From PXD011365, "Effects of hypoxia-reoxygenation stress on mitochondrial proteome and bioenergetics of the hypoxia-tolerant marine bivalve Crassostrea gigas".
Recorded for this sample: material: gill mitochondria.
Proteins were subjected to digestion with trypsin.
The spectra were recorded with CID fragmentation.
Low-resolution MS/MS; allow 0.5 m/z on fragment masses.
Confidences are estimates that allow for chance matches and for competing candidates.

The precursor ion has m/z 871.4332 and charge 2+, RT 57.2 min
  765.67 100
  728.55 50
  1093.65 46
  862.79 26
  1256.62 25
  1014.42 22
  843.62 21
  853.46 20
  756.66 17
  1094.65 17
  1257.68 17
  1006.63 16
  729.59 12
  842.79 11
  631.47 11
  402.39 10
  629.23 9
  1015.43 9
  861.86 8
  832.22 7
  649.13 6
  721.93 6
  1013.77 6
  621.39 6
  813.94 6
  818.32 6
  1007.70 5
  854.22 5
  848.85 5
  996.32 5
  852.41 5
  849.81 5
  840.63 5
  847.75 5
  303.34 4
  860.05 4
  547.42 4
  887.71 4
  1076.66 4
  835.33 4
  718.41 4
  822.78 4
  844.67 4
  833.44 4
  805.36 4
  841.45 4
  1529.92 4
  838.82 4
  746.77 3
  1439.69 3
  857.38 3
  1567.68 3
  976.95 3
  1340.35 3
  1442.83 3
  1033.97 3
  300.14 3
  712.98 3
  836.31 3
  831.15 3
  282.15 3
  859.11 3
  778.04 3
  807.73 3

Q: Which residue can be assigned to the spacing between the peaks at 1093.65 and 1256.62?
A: They sit 162.97 apart, and that matches tyrosine (Y) (residue mass 163.06).

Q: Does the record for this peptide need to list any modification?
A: No modification to report.

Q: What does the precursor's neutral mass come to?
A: Computed: 1740.852 Da. Method: (m/z − 1.00728) × 2.

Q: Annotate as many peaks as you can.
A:
  303.34 y2 +KR
  402.39 y3 +V
  728.55 y6 +NLV
  843.62 y7 +D
  1006.63 y8 +Y
  1093.65 y9 +S
  547.42 y9 2+
  1256.62 y10 +Y
  629.23 y10 2+
  1442.83 y11 +W
  721.93 y11 2+
  1529.92 y12 +S
  765.67 y12 2+
  300.14 b3 +PDS
  1014.42 b8
  1439.69 b12
  1567.68 b13 +K
  1076.66 y9-NH3
  756.66 y12-H2O 2+
  282.15 b3-H2O
  718.41 b6-H2O
  621.39 a5
  862.79 parent-H2O 2+
  729.59 y6 iso1
  844.67 y7 iso1
  1007.70 y8 iso1
  1015.43 b8 iso1
  1094.65 y9 iso1
  1257.68 y10 iso1

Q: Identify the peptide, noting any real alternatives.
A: PDSWYSYDNLVVKR (99%)

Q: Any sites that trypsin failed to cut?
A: The peptide has 1, after K13.

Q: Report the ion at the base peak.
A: m/z 765.67 is labelled y12 2+, which refers to the last 12 residues (SWYSYDNLVVKR), charge 2+.